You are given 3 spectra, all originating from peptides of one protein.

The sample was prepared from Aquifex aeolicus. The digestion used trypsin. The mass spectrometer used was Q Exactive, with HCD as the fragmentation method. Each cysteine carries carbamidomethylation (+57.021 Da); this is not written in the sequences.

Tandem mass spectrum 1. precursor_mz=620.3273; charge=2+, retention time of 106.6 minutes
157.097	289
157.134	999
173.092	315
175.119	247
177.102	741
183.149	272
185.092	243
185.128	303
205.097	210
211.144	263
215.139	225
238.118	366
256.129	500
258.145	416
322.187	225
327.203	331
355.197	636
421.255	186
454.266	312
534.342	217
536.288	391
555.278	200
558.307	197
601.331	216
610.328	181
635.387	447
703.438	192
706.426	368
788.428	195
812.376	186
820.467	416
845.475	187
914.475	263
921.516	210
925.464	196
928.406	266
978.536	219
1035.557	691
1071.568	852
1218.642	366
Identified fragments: 175.12 y_1 | 322.19 y_2 | 421.26 y_3 | 534.34 y_4 | 635.39 y_5 | 706.43 y_6 | 820.47 y_7 | 921.52 y_8 | 978.54 y_9 | 1035.56 y_10 | 205.10 b_2 | 177.10 a_2
Possible sequences:
#1 GFGGTNATLVFR	confident, 99%

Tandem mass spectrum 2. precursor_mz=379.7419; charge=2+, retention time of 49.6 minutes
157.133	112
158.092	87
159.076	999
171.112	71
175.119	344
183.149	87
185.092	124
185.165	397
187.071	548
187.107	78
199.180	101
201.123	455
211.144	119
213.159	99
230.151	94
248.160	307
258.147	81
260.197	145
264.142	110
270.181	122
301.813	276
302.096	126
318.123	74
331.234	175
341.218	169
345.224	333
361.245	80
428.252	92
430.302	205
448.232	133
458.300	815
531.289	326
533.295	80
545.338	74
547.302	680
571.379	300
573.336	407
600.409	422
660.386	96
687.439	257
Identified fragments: 260.20 y_2 | 331.23 y_3 | 430.30 y_4 | 600.41 y_6 | 687.44 y_7 | 159.08 b_2 | 428.25 b_5 | 258.15 internal-SGL | 270.18 internal-GLV | 341.22 internal-GLVA
Possible sequences:
#1 ASGLVAIK	confident, 98%

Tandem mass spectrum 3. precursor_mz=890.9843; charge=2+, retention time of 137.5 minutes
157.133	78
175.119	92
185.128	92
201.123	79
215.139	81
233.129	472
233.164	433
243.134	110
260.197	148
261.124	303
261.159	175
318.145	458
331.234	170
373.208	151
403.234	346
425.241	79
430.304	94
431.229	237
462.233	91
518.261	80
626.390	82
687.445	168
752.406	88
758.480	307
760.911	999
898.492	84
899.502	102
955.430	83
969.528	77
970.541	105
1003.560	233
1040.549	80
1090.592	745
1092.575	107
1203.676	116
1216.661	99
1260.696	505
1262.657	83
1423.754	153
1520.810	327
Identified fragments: 260.20 y_2 | 331.23 y_3 | 430.30 y_4 | 687.45 y_7 | 758.48 y_8 | 1003.56 y_10 | 1090.59 y_11 | 1203.68 y_12 | 1260.70 y_13 | 1423.75 y_14 | 1520.81 y_15 | 760.91 y_15++ | 261.16 b_2 | 233.16 a_2 | 157.13 internal-AI-CO | 185.13 internal-AI | 201.12 internal-IS | 233.13 internal-PY-CO | 261.12 internal-PY | 318.15 internal-PYG | 431.23 internal-IPYG | 518.26 internal-PYGIS
Possible sequences:
#1 FIPYGISNMASGLVAIK	confident, 99%

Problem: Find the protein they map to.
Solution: 3-oxoacyl-[acyl-carrier-protein] synthase 2 (fabF, O67612).

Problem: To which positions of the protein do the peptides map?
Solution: FIPYGISNMASGLVAIK (135-151), ASGLVAIK (144-151), GFGGTNATLVFR (400-411).

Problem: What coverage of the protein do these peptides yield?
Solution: A total of 29 of 415 residues (7%).